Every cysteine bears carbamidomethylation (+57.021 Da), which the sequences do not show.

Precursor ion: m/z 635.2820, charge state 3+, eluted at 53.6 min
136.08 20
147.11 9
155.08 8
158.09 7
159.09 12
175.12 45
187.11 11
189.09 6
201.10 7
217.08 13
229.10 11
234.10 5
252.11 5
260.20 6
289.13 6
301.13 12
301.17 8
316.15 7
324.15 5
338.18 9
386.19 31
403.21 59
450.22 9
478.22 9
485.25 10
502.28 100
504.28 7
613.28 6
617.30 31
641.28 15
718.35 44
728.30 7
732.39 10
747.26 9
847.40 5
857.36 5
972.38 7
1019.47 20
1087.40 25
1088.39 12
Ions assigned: 502.28 y4, 403.21 y3, 175.12 y1, 718.35 y6, 617.30 y5, 386.19 y3-NH3, 1087.40 b9, 136.08 Imm-Y, 641.28 b5, 217.08 int(SE), 301.13 int(HY), 159.09 Imm-W, 229.10 int(PM), 485.25 y4-NH3, 450.22 a4, 478.22 b4, 155.08 b2, 728.30 b6, 201.10 int(PM-CO), 158.09 y1-NH3, 316.15 int(DVT), 972.38 b8, 289.13 y2-NH3, 613.28 a5, 189.09 int(SE-CO), 324.15 int(WH), 857.36 b7
Candidate: GPWHYSEDDVTDVPMR
ID confidence: 99%
Also possible: none found
Theoretical neutral mass: 1902.8207 Da
Precursor mass error: +1.8 ppm
Intensity explained: 82%
Backbone bonds with an ion: 12 of 15
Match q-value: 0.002
Observed mass: 1902.824 Da
Peptide ends: one end was not made by the enzyme

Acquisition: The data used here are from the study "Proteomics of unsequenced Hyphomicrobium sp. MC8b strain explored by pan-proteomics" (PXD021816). The material is from Hyphomicrobium sp. MC8b. Sample details: strain: MC8b; material: cells; medium: mineral minimal medium; time: exponential phase; genome: PRJEB40967. The enzyme used for digestion was trypsin. Measurements were performed with Q Exactive HF as the instrument.